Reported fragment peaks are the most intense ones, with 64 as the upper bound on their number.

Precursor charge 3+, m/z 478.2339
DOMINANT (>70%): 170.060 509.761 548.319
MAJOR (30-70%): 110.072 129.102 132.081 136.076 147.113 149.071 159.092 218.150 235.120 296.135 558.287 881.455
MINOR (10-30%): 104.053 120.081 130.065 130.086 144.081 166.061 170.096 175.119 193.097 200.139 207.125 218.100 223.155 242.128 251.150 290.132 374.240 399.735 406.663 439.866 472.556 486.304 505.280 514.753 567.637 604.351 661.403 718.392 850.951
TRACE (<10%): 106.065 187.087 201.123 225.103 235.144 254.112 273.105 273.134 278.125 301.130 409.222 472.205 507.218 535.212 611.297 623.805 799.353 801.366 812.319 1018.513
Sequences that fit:
#1 WMPHYNVMGVAK | 0.99
Modified residues: none
Precursor mass error: +0.5 ppm
Share of listed intensity explained: 53%
Bonds covered: 10 of 11
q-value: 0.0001
Residues whose order the peaks leave open: G9-V10
Assignments: {"147.113": "y1+", "218.150": "y2+", "374.240": "y4+", "505.280": "y5+", "604.351": "y6+", "718.392": "y7+", "881.455": "y8+", "1018.513": "y9+", "509.761": "y9++", "558.287": "y10++", "623.805": "y11++", "129.102": "y1-H2O+", "130.086": "y1-NH3+", "200.139": "y2-H2O+", "201.123": "y2-NH3+", "812.319": "b6-NH3+", "406.663": "b6-NH3++", "290.132": "a2+", "472.556": "prec-NH3+++", "207.125": "int(PH-CO)", "235.120": "int(PH)", "273.134": "int(HY-CO)", "301.130": "int(HY)", "611.297": "int(PHYNV)", "104.053": "imm(M)", "110.072": "imm(H)", "136.076": "imm(Y)", "159.092": "imm(W)"}

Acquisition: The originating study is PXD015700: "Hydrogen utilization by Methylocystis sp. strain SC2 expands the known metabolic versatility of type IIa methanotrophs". The biological source of the sample is Methylocystis hydrogenophila. The protein sample was treated with trypsin for digestion. Instrument of acquisition: Q Exactive.